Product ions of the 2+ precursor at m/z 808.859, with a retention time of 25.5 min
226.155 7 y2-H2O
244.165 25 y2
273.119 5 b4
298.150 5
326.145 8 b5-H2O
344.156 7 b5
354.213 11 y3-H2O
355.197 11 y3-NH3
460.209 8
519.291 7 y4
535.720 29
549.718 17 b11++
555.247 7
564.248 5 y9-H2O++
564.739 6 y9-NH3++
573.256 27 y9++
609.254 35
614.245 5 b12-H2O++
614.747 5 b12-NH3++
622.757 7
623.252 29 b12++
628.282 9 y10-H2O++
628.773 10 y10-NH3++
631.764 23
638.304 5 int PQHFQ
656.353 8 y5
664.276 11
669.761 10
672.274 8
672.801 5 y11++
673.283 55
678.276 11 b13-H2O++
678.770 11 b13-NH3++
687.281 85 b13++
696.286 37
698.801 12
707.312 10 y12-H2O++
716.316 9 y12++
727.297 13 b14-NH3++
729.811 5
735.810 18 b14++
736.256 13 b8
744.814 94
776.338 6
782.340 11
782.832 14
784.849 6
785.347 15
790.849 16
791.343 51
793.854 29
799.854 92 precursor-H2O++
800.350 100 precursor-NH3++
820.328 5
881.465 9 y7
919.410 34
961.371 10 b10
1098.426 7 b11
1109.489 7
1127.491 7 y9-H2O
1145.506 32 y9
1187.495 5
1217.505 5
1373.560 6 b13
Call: GAGSAQPEPQHFQPK, carrying a calcium ion in place of two protons (+37.947 Da) at an undetermined site
How sure: 0.90
Neutral mass: 1615.703 Da

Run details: Biological source: Homo sapiens. Sample details: material: purified recombinant KIF1C-GFP with PTPN21 FERM domain; treatment: PTPN21 FERM domain; salt: 150 mM NaCl. The protease here was trypsin. MS instrument: Orbitrap Fusion.